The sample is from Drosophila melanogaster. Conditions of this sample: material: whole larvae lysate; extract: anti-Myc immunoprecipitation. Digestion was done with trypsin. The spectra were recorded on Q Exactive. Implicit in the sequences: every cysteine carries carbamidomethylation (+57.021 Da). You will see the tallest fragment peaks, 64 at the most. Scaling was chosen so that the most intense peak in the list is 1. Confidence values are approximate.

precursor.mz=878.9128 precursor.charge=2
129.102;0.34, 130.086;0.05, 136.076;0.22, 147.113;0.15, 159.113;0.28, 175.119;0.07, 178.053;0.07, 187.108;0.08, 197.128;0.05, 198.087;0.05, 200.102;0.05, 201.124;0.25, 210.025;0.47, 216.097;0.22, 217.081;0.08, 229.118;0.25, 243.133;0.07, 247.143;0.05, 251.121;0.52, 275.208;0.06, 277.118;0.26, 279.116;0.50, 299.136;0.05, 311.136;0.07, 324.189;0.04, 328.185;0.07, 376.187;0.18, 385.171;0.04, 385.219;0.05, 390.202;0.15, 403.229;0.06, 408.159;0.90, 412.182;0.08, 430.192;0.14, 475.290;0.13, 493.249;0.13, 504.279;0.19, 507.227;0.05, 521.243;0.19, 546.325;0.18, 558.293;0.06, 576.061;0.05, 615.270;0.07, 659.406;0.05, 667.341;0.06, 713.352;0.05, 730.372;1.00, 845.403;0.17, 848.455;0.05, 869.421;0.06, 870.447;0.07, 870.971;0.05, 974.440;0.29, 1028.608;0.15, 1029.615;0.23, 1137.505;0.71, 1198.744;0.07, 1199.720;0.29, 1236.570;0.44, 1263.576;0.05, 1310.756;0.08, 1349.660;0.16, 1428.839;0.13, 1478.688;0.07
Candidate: MFEIVYEDPETQQK
Est. probability: 0.99
Not ruled out: -
Modifications: none
Elemental formula: C78H117N17O27S
Precursor mass error: +4.8 ppm
Residues the ladder does not order: M1-F2, P9-E10
Fragment assignments: y1 147.113; y3 403.229; y4 504.279; y6 730.372; y7 845.403; y8 974.440; y9 1137.505; y10 1236.570; y11 1349.660; y12 1478.688; b2 279.116; b3 408.159; b4 521.243; y1-H2O 129.102; y1-NH3 130.086; y3-H2O 385.219; y6-NH3 713.352; a2 251.121; a4 493.249; int. EI 243.133; int. FE 277.118; int. FEI 390.202; imm(Y) 136.076